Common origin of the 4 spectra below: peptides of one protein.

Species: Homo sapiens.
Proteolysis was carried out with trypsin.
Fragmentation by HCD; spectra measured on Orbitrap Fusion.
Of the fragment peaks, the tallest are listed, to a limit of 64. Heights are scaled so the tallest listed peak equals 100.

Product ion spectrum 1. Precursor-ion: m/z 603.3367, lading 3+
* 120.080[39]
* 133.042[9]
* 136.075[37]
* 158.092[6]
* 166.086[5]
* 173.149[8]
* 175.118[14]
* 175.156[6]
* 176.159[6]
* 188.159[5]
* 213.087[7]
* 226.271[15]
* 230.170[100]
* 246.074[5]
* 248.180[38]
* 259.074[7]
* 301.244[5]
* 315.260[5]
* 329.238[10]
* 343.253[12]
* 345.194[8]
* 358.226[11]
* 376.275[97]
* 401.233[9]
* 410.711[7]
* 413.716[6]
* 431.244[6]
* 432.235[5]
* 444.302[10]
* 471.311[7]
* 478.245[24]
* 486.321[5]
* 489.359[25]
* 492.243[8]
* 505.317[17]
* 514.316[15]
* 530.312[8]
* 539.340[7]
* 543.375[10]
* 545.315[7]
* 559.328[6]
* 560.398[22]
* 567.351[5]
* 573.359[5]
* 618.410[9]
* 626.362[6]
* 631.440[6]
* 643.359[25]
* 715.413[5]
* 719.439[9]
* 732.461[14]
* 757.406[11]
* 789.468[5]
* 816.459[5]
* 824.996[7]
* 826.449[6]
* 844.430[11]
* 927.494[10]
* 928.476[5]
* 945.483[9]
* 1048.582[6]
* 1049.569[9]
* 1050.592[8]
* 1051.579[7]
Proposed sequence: [+229.1629]-GNLENSTMTAAIK[+229.1629]
Reliability: 0.99
Annotation:
| m/z | ion |
|---|---|
| 376.275 | y1 |
| 489.359 | y2 |
| 560.398 | y3 |
| 631.440 | y4 |
| 432.235 | y10+++ |
| 401.233 | b2 |
| 514.316 | b3 |
| 643.359 | b4 |
| 757.406 | b5 |
| 844.430 | b6 |
| 945.483 | b7 |
| 543.375 | y3-NH3 |
| 358.226 | y5-NH3++ |
| 486.321 | a3 |
| 230.170 | cleaved tag |

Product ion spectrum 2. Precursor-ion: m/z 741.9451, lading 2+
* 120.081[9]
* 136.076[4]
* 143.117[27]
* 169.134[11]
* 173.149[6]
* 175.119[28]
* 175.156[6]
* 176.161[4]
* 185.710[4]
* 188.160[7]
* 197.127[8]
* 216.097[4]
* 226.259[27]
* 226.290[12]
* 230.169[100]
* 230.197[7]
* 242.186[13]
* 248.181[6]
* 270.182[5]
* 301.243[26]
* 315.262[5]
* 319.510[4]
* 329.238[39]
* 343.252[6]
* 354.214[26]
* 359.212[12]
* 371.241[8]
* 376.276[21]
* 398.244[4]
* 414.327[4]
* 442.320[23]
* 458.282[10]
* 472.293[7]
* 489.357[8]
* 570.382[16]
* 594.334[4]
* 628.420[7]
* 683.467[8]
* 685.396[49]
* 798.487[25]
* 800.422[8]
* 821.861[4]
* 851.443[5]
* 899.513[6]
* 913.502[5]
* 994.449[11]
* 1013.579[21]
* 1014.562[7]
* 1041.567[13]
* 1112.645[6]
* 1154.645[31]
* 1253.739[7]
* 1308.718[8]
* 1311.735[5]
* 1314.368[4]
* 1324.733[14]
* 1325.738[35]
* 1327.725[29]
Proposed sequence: [+229.1629]-VIQLDTNVPVR
Reliability: 0.99
Annotation:
| m/z | ion |
|---|---|
| 175.119 | y1 |
| 371.241 | y3 |
| 685.396 | y6 |
| 800.422 | y7 |
| 913.502 | y8 |
| 1041.567 | y9 |
| 1154.645 | y10 |
| 329.238 | b1 |
| 442.320 | b2 |
| 570.382 | b3 |
| 683.467 | b4 |
| 798.487 | b5 |
| 1013.579 | b7 |
| 1112.645 | b8 |
| 354.214 | y3-NH3 |
| 301.243 | a1 |
| 414.327 | a2 |
| 169.134 | internal-VP-CO |
| 197.127 | internal-VP |
| 216.097 | internal-TN |
| 230.169 | cleaved tag |

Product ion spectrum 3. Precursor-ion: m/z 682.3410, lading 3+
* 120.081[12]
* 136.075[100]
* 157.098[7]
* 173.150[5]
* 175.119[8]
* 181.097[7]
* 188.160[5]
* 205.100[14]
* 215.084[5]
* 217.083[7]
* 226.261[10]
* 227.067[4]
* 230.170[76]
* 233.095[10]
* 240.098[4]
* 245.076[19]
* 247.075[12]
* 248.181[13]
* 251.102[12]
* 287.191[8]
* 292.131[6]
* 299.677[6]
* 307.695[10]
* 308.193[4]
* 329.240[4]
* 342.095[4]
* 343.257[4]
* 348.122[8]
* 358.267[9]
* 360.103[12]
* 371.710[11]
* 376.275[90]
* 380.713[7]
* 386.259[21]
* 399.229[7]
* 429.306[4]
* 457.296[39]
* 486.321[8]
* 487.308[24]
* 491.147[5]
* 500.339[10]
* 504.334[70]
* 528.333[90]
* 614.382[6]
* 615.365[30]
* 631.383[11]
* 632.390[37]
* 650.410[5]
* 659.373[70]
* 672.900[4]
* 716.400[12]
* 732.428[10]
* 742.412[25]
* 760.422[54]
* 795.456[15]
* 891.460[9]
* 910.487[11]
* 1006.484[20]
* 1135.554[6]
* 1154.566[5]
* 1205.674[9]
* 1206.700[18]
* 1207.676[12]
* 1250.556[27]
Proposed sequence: [+229.1629]-GVAAMTMDEDYQQK[+229.1629]
Reliability: 0.99
Annotation:
| m/z | ion |
|---|---|
| 376.275 | y1 |
| 504.334 | y2 |
| 632.390 | y3 |
| 795.456 | y4 |
| 910.487 | y5 |
| 287.191 | b1 |
| 386.259 | b2 |
| 457.296 | b3 |
| 528.333 | b4 |
| 659.373 | b5 |
| 760.422 | b6 |
| 891.460 | b7 |
| 1006.484 | b8 |
| 1250.556 | b10 |
| 486.321 | y2-H2O |
| 487.308 | y2-NH3 |
| 614.382 | y3-H2O |
| 615.365 | y3-NH3 |
| 742.412 | b6-H2O |
| 358.267 | a2 |
| 429.306 | a3 |
| 500.339 | a4 |
| 631.383 | a5 |
| 732.428 | a6 |
| 205.100 | internal-MT-CO |
| 215.084 | internal-MT-H2O |
| 217.083 | internal-DE-CO |
| 227.067 | internal-DE-H2O |
| 233.095 | internal-MT |
| 245.076 | internal-DE |
| 247.075 | internal-MD |
| 292.131 | internal-YQ |
| 342.095 | internal-DED-H2O |
| 348.122 | internal-TMD |
| 360.103 | internal-DED |
| 491.147 | internal-MDED |
| 136.075 | Imm-Y |
| 230.170 | cleaved tag |

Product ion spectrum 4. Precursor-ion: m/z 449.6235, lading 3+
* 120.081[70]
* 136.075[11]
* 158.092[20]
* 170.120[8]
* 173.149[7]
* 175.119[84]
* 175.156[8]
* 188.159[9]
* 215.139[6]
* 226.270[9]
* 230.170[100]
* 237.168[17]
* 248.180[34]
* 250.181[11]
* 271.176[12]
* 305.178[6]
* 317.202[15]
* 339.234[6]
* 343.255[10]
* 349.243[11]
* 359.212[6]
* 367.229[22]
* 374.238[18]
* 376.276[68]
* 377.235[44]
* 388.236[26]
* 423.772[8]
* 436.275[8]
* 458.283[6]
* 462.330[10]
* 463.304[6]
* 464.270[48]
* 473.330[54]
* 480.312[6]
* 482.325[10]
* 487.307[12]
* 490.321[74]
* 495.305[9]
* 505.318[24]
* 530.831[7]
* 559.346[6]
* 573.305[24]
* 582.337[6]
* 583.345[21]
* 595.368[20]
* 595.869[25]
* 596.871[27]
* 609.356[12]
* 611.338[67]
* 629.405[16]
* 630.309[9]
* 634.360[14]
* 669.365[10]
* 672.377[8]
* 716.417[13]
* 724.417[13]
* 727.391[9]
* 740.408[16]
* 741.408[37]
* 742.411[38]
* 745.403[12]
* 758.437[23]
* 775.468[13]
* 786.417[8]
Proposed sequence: [+229.1629]-IRFEVPK[+229.1629]
Reliability: 0.98
Annotation:
| m/z | ion |
|---|---|
| 376.276 | y1 |
| 473.330 | y2 |
| 237.168 | y2++ |
| 343.255 | b1 |
| 250.181 | b2++ |
| 775.468 | b4 |
| 388.236 | b4++ |
| 482.325 | b2-NH3 |
| 629.405 | b3-NH3 |
| 758.437 | b4-NH3 |
| 120.081 | Imm-F |
| 230.170 | cleaved tag |

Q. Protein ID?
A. Intermembrane lipid transfer protein VPS13A (VPS13A, Q96RL7).